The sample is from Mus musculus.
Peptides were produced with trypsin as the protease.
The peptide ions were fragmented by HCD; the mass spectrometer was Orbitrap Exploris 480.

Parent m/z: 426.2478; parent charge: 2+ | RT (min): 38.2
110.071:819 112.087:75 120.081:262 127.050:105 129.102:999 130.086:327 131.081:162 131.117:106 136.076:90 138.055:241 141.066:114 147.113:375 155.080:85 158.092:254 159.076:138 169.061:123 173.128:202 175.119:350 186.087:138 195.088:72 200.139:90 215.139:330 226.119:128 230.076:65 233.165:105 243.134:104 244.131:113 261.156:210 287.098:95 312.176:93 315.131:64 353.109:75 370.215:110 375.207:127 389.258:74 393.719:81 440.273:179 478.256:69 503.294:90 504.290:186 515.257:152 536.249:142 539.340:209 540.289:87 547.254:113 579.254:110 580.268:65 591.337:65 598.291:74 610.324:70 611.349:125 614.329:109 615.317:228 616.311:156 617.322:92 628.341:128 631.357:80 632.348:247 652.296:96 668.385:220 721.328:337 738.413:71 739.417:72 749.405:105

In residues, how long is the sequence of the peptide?
Number of residues: 7.

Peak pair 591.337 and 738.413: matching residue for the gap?
The observed gap, 147.076, agrees with the residue mass of phenylalanine (F), 147.068.

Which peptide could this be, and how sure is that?
* IFIHGHK (0.98)

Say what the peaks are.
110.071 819 immonium H
112.087 75 ?
120.081 262 immonium F
127.050 105 ?
129.102 999 y1-H2O
130.086 327 y1-NH3
131.081 162 ?
131.117 106 ?
136.076 90 ?
138.055 241 ?
141.066 114 ?
147.113 375 y1
155.080 85 ?
158.092 254 ?
159.076 138 ?
169.061 123 ?
173.128 202 ?
175.119 350 ?
186.087 138 ?
195.088 72 ?
200.139 90 ?
215.139 330 ?
226.119 128 ?
230.076 65 ?
233.165 105 a2
243.134 104 ?
244.131 113 ?
261.156 210 b2
287.098 95 ?
312.176 93 ?
315.131 64 ?
353.109 75 ?
370.215 110 ?
375.207 127 ?
389.258 74 ?
393.719 81 ?
440.273 179 ?
478.256 69 y4
503.294 90 ?
504.290 186 ?
515.257 152 ?
536.249 142 ?
539.340 209 ?
540.289 87 ?
547.254 113 ?
579.254 110 ?
580.268 65 ?
591.337 65 y5
598.291 74 ?
610.324 70 ?
611.349 125 ?
614.329 109 ?
615.317 228 ?
616.311 156 ?
617.322 92 ?
628.341 128 ?
631.357 80 ?
632.348 247 ?
652.296 96 ?
668.385 220 ?
721.328 337 ?
738.413 71 y6
739.417 72 ?
749.405 105 ?

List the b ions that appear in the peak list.
b2.